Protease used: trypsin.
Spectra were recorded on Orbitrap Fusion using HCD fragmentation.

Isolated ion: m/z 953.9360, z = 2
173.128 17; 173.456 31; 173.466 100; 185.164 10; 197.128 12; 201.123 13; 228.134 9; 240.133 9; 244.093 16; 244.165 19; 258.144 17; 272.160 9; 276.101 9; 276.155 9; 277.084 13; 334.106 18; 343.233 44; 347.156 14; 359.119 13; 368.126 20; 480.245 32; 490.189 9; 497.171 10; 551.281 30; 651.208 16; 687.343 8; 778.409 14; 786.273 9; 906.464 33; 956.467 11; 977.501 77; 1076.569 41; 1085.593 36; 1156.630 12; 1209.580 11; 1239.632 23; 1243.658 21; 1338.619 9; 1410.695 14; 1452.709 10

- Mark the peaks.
  276.155 y2 | 480.245 y4 | 551.281 y5 | 778.409 y7 | 906.464 y9 | 977.501 y10 | 1076.569 y11 | 1239.632 y12 | 1410.695 y14 | 368.126 b3 | 497.171 b4 | 258.144 y2-H2O | 490.189 b5-CH4SO | 651.208 b6-NH3 | 228.134 int NI | 277.084 int M[+15.9949]E | 334.106 int GM[+15.9949]E

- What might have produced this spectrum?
  YGM[+15.9949]EGNYVAGANIAGFEK
Estimated confidence: secure, 99%
Also possible: n/a

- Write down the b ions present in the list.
  b3 and b4.

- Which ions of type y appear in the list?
  y2, y4, y5, y7, y9, y10, y11, y12 and y14.